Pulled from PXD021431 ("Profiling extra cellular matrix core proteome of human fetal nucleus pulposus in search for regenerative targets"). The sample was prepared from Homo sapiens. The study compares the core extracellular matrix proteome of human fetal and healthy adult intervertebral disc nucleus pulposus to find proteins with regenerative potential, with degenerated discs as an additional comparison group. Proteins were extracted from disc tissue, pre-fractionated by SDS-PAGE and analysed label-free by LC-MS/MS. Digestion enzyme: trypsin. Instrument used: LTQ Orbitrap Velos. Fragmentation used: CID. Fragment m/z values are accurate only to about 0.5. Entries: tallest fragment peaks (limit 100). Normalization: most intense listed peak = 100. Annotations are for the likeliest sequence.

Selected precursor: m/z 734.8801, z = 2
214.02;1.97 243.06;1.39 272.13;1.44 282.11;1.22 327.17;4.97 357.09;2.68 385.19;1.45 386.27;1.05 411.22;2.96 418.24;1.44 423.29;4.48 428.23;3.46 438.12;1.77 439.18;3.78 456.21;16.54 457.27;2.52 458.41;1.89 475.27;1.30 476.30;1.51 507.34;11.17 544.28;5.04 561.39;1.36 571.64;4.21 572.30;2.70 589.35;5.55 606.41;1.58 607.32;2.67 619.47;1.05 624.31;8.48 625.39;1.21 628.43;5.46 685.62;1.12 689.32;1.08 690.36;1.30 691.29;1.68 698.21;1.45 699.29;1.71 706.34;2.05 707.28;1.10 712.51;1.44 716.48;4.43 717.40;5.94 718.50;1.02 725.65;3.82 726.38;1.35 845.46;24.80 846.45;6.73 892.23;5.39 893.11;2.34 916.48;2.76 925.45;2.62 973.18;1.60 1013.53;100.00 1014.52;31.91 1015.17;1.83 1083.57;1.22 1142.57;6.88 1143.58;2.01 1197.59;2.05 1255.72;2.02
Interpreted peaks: y2 at 272.13; y4 at 457.27; y5 at 544.28; y8 at 845.46; y8^2 at 423.29; y9 at 916.48; y10 at 1013.53; y10^2 at 507.34; y11 at 1142.57; y12 at 1255.72; y12^2 at 628.43; b3 at 327.17; b4 at 456.21; b6 at 624.31; b9 at 925.45; b11 at 1083.57; b12 at 1197.59; b4-NH3 at 439.18; b6-NH3 at 607.32; a4 at 428.23; b6 iso1 at 625.39; y8 iso1 at 846.45; y10 iso1 at 1014.52; y11 iso1 at 1143.58
Proposed peptides:
1) VNLEPAPGFSANPR (99%)
Formula: C65H101N19O20
Monoisotopic mass: 1467.7470 Da
Share of listed intensity explained: 77%
Cleavages seen: 9 of 13
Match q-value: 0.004
From protein: Cartilage intermediate layer protein 2 (CILP2, Q8IUL8)
Organism: Homo sapiens
Peptide ends: one end was not made by the enzyme
Stretches of unproven order: V1-N2, P7-F9, P13-R14